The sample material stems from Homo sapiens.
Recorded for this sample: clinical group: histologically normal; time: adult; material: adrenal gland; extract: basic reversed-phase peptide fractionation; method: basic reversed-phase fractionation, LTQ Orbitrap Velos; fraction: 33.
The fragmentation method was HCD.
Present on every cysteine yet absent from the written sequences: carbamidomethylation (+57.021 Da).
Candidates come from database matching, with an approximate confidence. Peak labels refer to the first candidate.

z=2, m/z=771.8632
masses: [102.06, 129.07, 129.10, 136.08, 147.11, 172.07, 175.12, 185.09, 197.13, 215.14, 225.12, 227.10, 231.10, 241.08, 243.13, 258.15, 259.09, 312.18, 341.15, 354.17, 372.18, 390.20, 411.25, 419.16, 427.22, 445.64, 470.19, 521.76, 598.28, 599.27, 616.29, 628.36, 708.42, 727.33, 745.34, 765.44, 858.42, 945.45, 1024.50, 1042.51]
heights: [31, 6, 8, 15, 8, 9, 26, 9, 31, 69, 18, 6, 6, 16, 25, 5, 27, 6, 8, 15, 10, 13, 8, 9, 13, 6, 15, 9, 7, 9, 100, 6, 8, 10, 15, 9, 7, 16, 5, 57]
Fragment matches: 147.11 [y1]; 390.20 [y3]; 616.29 [y5]; 745.34 [y6]; 858.42 [y7]; 945.45 [y8]; 1042.51 [y9]; 521.76 [y9^2]; 243.13 [b2]; 372.18 [b3]; 129.10 [y1-H2O]; 258.15 [y2-H2O]; 599.27 [y5-NH3]; 727.33 [y6-H2O]; 225.12 [b2-H2O]; 354.17 [b3-H2O]; 102.06 [a1]; 215.14 [a2]; 185.09 [internal-PS]; 227.10 [internal-EP]; 231.10 [internal-EE-CO]; 241.08 [internal-EE-H2O]; 259.09 [internal-EE]; 341.15 [internal-PEN]; 427.22 [internal-EPSL]; 470.19 [internal-EPEN]
Hits: {"EIEEPSLEPENEK": "99%"}
Mods: none
Calculated monoisotopic mass: 1541.7097 Da
Mass error: +1.4 ppm
Explained intensity: 78%
Protein: Scaffold attachment factor B1 (SAFB, Q15424)
Position in protein: 204-216
Observed mass: 1541.712 Da
Order taken from the database: E1-I2, P9-E10, N11-E12